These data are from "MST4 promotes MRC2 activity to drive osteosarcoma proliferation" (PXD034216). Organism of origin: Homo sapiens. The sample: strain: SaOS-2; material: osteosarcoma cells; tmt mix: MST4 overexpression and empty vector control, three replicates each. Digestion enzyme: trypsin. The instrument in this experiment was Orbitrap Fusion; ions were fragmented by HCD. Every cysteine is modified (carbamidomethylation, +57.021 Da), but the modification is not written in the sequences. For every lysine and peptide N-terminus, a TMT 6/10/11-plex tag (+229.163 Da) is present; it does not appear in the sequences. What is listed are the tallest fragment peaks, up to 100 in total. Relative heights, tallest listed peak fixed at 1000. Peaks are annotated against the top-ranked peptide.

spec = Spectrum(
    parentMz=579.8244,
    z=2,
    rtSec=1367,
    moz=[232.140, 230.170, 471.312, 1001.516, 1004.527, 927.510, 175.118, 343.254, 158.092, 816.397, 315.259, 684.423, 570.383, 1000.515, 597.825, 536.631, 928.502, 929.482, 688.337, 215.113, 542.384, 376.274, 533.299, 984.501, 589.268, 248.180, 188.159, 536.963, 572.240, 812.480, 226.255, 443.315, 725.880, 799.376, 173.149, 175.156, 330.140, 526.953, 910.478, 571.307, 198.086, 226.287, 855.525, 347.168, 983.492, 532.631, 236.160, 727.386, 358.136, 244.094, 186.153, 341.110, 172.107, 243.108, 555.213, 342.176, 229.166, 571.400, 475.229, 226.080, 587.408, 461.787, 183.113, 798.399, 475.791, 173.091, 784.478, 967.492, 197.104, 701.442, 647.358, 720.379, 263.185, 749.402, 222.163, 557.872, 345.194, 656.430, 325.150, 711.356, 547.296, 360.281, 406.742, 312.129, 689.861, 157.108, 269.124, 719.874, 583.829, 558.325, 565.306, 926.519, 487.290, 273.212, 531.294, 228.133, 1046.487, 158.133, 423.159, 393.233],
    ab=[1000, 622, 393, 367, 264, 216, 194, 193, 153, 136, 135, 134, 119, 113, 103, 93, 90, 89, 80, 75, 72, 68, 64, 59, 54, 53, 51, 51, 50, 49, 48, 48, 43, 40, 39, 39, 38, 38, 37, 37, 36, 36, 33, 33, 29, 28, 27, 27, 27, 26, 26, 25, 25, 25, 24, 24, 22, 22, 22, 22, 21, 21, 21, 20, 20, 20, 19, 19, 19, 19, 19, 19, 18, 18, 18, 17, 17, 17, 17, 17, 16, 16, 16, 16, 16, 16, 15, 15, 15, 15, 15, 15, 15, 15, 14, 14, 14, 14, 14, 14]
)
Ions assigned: 157.108 y1-H2O; 158.092 y1-NH3; 175.118 y1; 215.113 y2-NH3; 228.133 int QV; 230.170 whole tag; 232.140 y2; 243.108 int NQ; 244.094 int QD; 315.259 a1; 330.140 y3-NH3; 342.176 int QVN; 343.254 b1; 347.168 y3; 358.136 int NQD; 443.315 a2; 471.312 b2; 475.229 y4; 542.384 a3; 570.383 b3; 571.307 p-NH3++; 572.240 y5-NH3; 589.268 y5; 656.430 a4; 684.423 b4; 688.337 y6; 799.376 y7-NH3; 812.480 b5; 816.397 y7; 910.478 b6-NH3; 927.510 b6
Rank 1: LQVNQDGR - confident, 99%
Monoisotopic mass: 1157.6356 Da; Mass error: -1.1 ppm; Matched intensity: 60%; Cleavages seen: 7 of 7; Protein: 1-phosphatidylinositol 4,5-bisphosphate phosphodiesterase beta-3 (PLCB3, Q01970); Location: 162-169; Precursor neutral mass: 1157.634 Da; Order taken from the database: none